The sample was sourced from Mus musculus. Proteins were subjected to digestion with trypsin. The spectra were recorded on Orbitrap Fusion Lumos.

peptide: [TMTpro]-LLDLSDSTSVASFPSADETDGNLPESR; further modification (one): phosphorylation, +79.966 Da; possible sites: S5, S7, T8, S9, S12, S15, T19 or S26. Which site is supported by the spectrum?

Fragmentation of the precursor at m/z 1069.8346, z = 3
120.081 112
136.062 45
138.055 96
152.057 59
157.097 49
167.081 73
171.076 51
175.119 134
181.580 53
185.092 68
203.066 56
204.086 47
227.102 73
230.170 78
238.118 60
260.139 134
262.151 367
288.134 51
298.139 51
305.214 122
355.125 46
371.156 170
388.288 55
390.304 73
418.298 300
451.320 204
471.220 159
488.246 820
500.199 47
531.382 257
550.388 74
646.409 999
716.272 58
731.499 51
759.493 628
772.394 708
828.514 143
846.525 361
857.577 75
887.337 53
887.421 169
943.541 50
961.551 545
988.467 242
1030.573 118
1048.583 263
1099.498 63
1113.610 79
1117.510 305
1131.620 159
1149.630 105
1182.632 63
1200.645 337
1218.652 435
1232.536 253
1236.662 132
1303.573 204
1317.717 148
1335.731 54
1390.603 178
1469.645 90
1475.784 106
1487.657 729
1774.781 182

The site of modification is S12; the peptide is [TMTpro]-LLDLSDSTSVAS[Phospho]FPSADETDGNLPESR. Judged by b9+ at 1236.662 and b10+ at 1335.731, the fit is to S12 and not to S9. A modification at S12 accounts for y13+ at 1390.603 and y14+ at 1487.657, whereas one at S15 does not. With the modification on S12 there is a fit to b8+ at 1149.630, b9+ at 1236.662 and b10+ at 1335.731; with it on T8 there is not.

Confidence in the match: 99%
Matched peaks: immonium F = 120.081, int(PS-CO) = 157.097, int(PS-H2O) = 167.081, y1+ = 175.119, int(PS) = 185.092, int(SD) = 203.066, int(PE) = 227.102, y2+ = 262.151, tag ion = 305.214, int(PSAD) = 371.156, a1+ = 390.304, b1+ = 418.298, y4-NH3+ = 471.220, y4+ = 488.246, int(PSADE) = 500.199, b2+ = 531.382, b3+ = 646.409, a4+ = 731.499, b4+ = 759.493, y7+ = 772.394, b5-H2O+ = 828.514, b5+ = 846.525, y8+ = 887.421, b6-H2O+ = 943.541, b6+ = 961.551, y9+ = 988.467, b7-H2O+ = 1030.573, b7+ = 1048.583, y10-H2O+ = 1099.498, y10+ = 1117.510, b8-H2O+ = 1131.620, b8+ = 1149.630, b9-H2O+ = 1218.652, y11+ = 1232.536, b9+ = 1236.662, y12+ = 1303.573, b10-H2O+ = 1317.717, b10+ = 1335.731, y13+ = 1390.603, y14-H2O+ = 1469.645, b12-H3PO4+ = 1475.784, y14+ = 1487.657, y17-H3PO4+ = 1774.781